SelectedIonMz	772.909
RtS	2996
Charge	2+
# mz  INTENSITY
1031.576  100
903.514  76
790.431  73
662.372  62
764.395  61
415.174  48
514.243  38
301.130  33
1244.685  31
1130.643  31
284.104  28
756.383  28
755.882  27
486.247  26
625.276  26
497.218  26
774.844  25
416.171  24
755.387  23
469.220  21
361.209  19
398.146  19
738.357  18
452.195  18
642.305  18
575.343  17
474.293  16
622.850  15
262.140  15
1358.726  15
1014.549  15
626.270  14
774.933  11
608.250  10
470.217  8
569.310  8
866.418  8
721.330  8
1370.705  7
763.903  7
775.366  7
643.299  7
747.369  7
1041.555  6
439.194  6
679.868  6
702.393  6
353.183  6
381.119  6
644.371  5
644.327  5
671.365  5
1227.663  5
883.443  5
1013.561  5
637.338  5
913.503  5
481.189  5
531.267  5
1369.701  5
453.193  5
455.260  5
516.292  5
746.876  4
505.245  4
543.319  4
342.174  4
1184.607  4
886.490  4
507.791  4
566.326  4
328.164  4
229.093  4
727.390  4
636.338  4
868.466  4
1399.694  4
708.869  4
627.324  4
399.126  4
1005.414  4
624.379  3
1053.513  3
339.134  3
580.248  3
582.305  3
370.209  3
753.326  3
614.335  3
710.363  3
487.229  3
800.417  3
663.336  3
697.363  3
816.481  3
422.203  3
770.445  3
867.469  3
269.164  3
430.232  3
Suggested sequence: WNNLNLQSTLVDK
Reliability: secure
Also possible: none
Mods: none; Monoisotopic mass: 1543.7995 Da; Share of listed intensity explained: 53%; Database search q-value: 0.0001
Fragment matches:
mz,ion
229.093,internal NN
262.140,y2
284.104,b2-NH3
301.130,b2
361.209,y3
398.146,b3-NH3
415.174,b3
430.232,internal LQST
455.260,internal NLNL
474.293,y4
575.343,y5
614.335,y11-NH3++
622.850,y11++
625.276,b5-NH3
642.305,b5
662.372,y6
679.868,y12++
727.390,a6
738.357,b6-NH3
755.387,b6
763.903,prec-H2O++
764.395,prec-NH3++
790.431,y7
866.418,b7-NH3
883.443,b7
886.490,y8-NH3
903.514,y8
1053.513,b9-H2O
1130.643,y10
1184.607,b10
1227.663,y11-NH3
1244.685,y11
1358.726,y12

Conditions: The sample derives from Adineta vaga. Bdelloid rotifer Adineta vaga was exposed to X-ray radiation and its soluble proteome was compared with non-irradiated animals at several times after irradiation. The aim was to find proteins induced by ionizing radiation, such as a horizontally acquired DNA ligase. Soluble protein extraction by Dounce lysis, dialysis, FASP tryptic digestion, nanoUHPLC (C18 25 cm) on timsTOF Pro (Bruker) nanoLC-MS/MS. Cleavage enzyme: trypsin. Measurements were performed with timsTOF Pro as the instrument.